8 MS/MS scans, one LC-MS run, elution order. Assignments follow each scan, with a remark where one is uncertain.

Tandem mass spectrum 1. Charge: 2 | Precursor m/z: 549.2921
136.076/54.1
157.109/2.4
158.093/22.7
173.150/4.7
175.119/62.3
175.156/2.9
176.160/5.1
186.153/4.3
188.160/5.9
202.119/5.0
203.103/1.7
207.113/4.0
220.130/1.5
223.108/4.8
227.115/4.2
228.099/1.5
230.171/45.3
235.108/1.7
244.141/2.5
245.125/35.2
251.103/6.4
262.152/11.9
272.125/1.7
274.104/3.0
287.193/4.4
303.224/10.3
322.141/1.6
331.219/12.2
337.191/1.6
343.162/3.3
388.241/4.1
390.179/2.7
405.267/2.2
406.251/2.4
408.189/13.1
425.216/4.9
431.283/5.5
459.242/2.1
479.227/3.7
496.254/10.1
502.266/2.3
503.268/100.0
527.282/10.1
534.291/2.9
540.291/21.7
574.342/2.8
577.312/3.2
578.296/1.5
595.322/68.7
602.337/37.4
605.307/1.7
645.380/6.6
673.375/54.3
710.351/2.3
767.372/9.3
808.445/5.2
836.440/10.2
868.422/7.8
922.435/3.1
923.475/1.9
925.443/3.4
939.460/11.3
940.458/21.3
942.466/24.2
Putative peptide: (tmt)-TGDVAYSR (very high)
Order taken from the database: none
Fragment ions: 136.076 Y immonium | 157.109 y1-H2O | 158.093 y1-NH3 | 175.119 y1 | 207.113 int. AY-CO | 223.108 int. YS-CO | 230.171 cleaved tag | 235.108 int. AY | 244.141 y2-H2O | 245.125 y2-NH3 | 251.103 int. YS | 262.152 y2 | 272.125 int. GDV | 303.224 a1 | 322.141 int. AYS | 331.219 b1 | 343.162 int. GDVA | 388.241 b2 | 408.189 y3-NH3 | 425.216 y3 | 479.227 y4-NH3 | 496.254 y4 | 503.268 b3 | 540.291 parent-H2O++ | 574.342 a4 | 577.312 y5-H2O | 578.296 y5-NH3 | 595.322 y5 | 602.337 b4 | 645.380 a5 | 673.375 b5 | 710.351 y6 | 767.372 y7 | 808.445 a6 | 836.440 b6 | 923.475 b7

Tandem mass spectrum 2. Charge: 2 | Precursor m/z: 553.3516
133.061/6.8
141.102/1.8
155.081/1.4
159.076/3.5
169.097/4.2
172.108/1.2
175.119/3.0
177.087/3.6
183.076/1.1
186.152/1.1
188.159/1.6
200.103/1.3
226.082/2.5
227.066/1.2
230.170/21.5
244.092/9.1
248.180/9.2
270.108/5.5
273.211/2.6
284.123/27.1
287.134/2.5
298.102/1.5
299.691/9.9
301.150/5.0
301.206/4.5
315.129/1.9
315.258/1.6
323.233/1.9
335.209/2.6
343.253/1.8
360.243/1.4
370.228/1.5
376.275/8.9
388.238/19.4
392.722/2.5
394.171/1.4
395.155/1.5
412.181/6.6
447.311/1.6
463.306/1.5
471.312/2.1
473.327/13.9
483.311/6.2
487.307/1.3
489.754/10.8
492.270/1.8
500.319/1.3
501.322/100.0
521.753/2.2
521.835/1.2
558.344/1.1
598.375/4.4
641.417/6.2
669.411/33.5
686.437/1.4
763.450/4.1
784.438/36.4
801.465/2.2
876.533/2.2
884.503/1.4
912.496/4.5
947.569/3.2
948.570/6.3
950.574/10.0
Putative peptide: (tmt)-LGSATAK(tmt) (low); else (tmt)-ISGATAK(tmt) (very low)
Different peptides fit this precursor.
Fragment ions, taking the likeliest candidate: 230.170 cleaved tag | 315.258 a1 | 343.253 b1 | 376.275 y1 | 447.311 y2 | 487.307 b3 | 558.344 b4 | 763.450 y6

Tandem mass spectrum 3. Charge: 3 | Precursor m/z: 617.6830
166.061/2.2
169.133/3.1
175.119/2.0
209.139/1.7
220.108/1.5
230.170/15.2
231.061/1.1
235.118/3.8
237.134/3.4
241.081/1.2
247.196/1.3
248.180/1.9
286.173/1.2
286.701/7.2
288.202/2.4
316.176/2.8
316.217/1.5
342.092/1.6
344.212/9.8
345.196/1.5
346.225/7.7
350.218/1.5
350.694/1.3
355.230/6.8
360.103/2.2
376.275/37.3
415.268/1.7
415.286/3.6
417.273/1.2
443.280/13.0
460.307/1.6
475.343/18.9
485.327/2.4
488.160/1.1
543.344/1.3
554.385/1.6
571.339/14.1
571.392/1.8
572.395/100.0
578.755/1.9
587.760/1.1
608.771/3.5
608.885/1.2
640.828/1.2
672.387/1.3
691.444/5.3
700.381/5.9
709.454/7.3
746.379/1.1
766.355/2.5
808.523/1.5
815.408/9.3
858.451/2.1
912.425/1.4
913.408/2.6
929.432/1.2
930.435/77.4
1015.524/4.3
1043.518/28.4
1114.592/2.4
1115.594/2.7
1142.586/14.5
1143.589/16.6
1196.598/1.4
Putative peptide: (tmt)-NVQEDDIVHPVK(tmt) (very high)
Order taken from the database: none
Fragment ions: 209.139 int. VH-CO | 230.170 cleaved tag | 231.061 int. DD | 235.118 int. HP | 237.134 int. VH | 286.701 y3++ | 316.217 a1 | 342.092 int. EDD-H2O | 344.212 b1 | 350.218 int. IVH | 355.230 y4++ | 360.103 int. EDD | 376.275 y1 | 415.286 a2 | 443.280 b2 | 475.343 y2 | 488.160 int. QEDD | 543.344 a3 | 554.385 y3-H2O | 571.339 b3 | 572.395 y3 | 672.387 a4 | 691.444 y4-H2O | 700.381 b4 | 709.454 y4 | 808.523 y5 | 815.408 b5 | 912.425 b6-H2O | 913.408 b6-NH3 | 930.435 b6 | 1015.524 a7 | 1043.518 b7 | 1114.592 a8 | 1115.594 a8 13C | 1142.586 b8 | 1143.589 b8 13C

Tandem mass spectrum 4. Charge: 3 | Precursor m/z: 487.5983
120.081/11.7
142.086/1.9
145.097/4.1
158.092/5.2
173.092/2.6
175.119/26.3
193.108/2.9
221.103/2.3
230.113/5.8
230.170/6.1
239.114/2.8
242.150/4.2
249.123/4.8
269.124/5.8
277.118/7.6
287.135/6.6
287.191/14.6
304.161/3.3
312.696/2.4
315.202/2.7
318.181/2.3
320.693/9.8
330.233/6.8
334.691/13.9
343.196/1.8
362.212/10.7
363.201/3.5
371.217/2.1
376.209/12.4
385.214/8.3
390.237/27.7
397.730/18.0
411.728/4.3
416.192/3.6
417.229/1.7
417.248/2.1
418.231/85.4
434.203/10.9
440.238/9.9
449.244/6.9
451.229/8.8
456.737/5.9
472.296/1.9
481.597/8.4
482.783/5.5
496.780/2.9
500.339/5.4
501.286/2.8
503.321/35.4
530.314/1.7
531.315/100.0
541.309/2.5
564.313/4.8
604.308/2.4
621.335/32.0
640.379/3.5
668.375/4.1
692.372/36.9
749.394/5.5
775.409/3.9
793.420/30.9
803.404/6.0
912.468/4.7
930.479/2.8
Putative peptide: (tmt)-GMLHTAGLFER (very high)
Order taken from the database: none
Fragment ions: 120.081 F immonium | 145.097 int. TA-CO | 158.092 y1-NH3 | 173.092 int. TA | 175.119 y1 | 221.103 int. HT-H2O | 230.113 int. TAG | 230.170 cleaved tag | 239.114 int. HT | 242.150 int. AGL | 249.123 int. FE-CO | 277.118 int. FE | 287.135 y2-NH3 | 287.191 b1 | 304.161 y2 | 318.181 int. GLF | 334.691 b4++ | 343.196 int. TAGL | 376.209 b5-H2O++ | 385.214 b5++ | 390.237 a2 | 411.728 b6-H2O++ | 418.231 b2 | 434.203 y3-NH3 | 440.238 b7-H2O++ | 449.244 b7++ | 451.229 y3 | 456.737 y8-H2O++ | 481.597 parent-H2O+++ | 496.780 b8-H2O++ | 503.321 a3 | 531.315 b3 | 564.313 y4 | 604.308 y5-NH3 | 621.335 y5 | 640.379 a4 | 668.375 b4 | 692.372 y6 | 775.409 y7-H2O | 793.420 y7 | 912.468 y8-H2O | 930.479 y8

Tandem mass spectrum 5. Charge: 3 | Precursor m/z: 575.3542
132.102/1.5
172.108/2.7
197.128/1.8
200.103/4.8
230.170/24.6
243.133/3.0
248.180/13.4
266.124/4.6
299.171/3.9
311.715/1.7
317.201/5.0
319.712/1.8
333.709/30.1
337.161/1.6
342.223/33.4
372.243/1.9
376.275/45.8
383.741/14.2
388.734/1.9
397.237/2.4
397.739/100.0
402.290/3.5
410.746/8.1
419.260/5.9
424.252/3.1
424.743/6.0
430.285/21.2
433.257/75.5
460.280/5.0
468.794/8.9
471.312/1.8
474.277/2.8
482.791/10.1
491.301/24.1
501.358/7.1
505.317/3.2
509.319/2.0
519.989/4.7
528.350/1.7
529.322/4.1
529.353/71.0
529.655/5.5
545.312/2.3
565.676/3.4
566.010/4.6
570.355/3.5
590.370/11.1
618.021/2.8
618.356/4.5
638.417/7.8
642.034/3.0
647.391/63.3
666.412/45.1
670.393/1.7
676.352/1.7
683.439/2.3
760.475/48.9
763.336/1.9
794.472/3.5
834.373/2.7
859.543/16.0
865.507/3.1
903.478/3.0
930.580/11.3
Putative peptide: (tmt)-SLVHQAVLGVDK(tmt) (very high)
Order taken from the database: none
Fragment ions: 172.108 int. QA-CO | 200.103 int. QA | 230.170 cleaved tag | 266.124 int. HQ | 299.171 int. QAV | 317.201 b1 | 333.709 b4++ | 337.161 int. HQA | 376.275 y1 | 388.734 b5-H2O++ | 397.739 b5++ | 402.290 a2 | 424.252 b6-H2O++ | 424.743 b6-NH3++ | 430.285 b2 | 433.257 b6++ | 474.277 y2-NH3 | 482.791 b7++ | 491.301 y2 | 501.358 a3 | 529.353 b3 | 590.370 y3 | 638.417 a4 | 647.391 y4 | 666.412 b4 | 760.475 y5 | 794.472 b5 | 859.543 y6 | 865.507 b6 | 930.580 y7

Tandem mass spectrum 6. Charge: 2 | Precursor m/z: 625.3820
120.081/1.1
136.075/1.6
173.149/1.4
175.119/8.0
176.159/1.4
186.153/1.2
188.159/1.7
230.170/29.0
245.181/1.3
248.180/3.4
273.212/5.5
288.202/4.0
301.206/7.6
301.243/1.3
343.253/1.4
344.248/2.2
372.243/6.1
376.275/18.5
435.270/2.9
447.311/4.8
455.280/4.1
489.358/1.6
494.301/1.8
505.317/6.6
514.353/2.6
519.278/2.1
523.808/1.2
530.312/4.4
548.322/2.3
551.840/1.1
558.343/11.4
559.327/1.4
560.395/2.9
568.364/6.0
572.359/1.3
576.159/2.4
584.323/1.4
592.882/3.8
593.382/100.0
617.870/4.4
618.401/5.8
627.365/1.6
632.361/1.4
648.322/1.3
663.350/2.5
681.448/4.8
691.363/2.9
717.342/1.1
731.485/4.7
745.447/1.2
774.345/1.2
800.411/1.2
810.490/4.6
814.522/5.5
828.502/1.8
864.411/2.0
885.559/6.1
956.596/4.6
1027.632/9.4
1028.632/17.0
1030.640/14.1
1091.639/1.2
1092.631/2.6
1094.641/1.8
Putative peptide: (tmt)-AAM(ox)LLEK(tmt) (very high)
Order taken from the database: none
Fragment ions: 230.170 cleaved tag | 273.212 a1 | 301.206 b1 | 344.248 a2 | 372.243 b2 | 376.275 y1 | 455.280 b3-CH4SO | 505.317 y2 | 519.278 b3 | 568.364 b4-CH4SO | 593.382 parent-CH4SO++ | 618.401 y3 | 632.361 b4 | 681.448 b5-CH4SO | 731.485 y4 | 745.447 b5 | 810.490 b6-CH4SO | 814.522 y5-CH4SO | 885.559 y6-CH4SO

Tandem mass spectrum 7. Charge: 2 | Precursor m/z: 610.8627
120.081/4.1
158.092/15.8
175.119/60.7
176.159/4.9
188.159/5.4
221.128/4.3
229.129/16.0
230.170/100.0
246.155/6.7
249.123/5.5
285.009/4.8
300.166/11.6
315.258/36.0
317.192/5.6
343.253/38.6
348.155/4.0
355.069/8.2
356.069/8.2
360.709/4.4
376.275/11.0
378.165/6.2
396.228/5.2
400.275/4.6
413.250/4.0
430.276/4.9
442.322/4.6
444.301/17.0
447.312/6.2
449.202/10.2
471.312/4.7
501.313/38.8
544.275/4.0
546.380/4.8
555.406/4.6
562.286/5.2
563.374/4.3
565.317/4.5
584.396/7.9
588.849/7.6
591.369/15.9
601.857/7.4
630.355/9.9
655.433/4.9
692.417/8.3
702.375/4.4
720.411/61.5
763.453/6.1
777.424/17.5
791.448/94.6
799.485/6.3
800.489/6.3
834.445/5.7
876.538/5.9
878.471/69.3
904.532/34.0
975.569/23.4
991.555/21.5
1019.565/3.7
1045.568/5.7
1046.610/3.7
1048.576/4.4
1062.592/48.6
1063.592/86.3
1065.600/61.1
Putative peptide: (tmt)-ITFEALAAR (very high)
Order taken from the database: none
Fragment ions: 120.081 F immonium | 158.092 y1-NH3 | 175.119 y1 | 221.128 int. TF-CO | 229.129 y2-NH3 | 230.170 cleaved tag | 246.155 y2 | 249.123 int. TF | 300.166 y3-NH3 | 315.258 a1 | 317.192 y3 | 343.253 b1 | 348.155 int. FEA | 378.165 int. TFE | 413.250 y4-NH3 | 430.276 y4 | 444.301 b2 | 449.202 int. TFEA | 501.313 y5 | 563.374 a3 | 591.369 b3 | 601.857 parent-H2O++ | 630.355 y6 | 692.417 a4 | 720.411 b4 | 763.453 a5 | 777.424 y7 | 791.448 b5 | 876.538 a6 | 878.471 y8 | 904.532 b6 | 975.569 b7 | 1046.610 b8

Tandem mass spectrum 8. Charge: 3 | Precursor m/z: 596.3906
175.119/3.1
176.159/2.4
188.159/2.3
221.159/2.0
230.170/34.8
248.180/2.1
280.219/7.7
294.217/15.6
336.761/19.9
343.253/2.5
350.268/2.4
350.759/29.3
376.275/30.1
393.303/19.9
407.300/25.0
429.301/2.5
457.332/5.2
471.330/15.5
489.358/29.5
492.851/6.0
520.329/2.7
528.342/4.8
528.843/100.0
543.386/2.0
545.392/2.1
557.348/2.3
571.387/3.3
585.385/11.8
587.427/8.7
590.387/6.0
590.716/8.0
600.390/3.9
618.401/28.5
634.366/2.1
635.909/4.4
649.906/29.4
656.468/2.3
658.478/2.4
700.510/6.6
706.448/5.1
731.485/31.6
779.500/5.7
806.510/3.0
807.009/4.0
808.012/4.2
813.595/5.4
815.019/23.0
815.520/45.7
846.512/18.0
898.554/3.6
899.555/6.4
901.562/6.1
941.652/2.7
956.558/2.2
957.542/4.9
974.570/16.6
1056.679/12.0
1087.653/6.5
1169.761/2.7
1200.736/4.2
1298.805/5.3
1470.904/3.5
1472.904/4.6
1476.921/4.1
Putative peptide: (tmt)-K(tmt)LIQDIELK(tmt) (very high)
Order taken from the database: none
Fragment ions: 230.170 cleaved tag | 294.217 b1++ | 350.759 b2++ | 376.275 y1 | 407.300 b3++ | 471.330 b4++ | 489.358 y2 | 520.329 b5-NH3++ | 528.843 b5++ | 585.385 b6++ | 587.427 b1 | 590.387 parent-H2O+++ | 590.716 parent-NH3+++ | 600.390 y3-H2O | 618.401 y3 | 649.906 b7++ | 700.510 b2 | 706.448 b8++ | 731.485 y4 | 813.595 b3 | 846.512 y5 | 941.652 b4 | 956.558 y6-H2O | 957.542 y6-NH3 | 974.570 y6 | 1056.679 b5 | 1087.653 y7 | 1169.761 b6 | 1200.736 y8 | 1298.805 b7

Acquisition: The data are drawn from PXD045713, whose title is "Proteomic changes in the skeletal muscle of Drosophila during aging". Sample from Drosophila melanogaster. The sample: run type: fraction series; strain: w1118; material: thorax (skeletal muscle), male; mixed conditions: age 1 week and 8 weeks; fraction: 5. Proteins were digested with trypsin. Instrument: Orbitrap Fusion (fragmentation by HCD).